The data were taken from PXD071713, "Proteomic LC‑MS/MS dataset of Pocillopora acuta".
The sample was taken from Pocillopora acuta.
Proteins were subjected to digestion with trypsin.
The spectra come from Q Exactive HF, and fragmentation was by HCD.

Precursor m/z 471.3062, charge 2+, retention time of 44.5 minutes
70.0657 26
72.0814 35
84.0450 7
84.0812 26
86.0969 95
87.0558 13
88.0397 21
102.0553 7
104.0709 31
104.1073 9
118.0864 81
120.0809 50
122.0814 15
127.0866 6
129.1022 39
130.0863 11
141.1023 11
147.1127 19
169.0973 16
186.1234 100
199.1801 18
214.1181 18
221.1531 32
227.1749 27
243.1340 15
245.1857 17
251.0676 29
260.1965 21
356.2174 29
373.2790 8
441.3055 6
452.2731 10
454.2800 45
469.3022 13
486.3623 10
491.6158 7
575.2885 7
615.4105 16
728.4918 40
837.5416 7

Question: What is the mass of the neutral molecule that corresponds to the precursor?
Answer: The value is 940.598 Da, the product of (m/z − 1.00728) and 2.

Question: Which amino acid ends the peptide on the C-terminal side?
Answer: K, that is, lysine.

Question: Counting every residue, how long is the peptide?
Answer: Residues: 8.

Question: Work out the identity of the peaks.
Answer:
186.1234 → a2
86.0969 → imm. L/I
728.4918 → y6
129.1022 → y1-H2O
72.0814 → imm. V
356.2174 → LEL internal
84.0812 → imm. K-NH3
260.1965 → y2
147.1127 → y1
214.1181 → b2
615.4105 → y5
469.3022 → LELI internal
87.0558 → a1
130.0863 → y1-NH3
486.3623 → y4
373.2790 → y3
102.0553 → imm. E
84.0450 → imm. E-H2O

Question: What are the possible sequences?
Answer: NVLELILK, probability 0.99

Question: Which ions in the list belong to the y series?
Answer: y1, y2, y3, y4, y5 and y6.

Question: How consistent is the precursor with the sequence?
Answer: +2.3 ppm, based on a calculated m/z of 471.3051.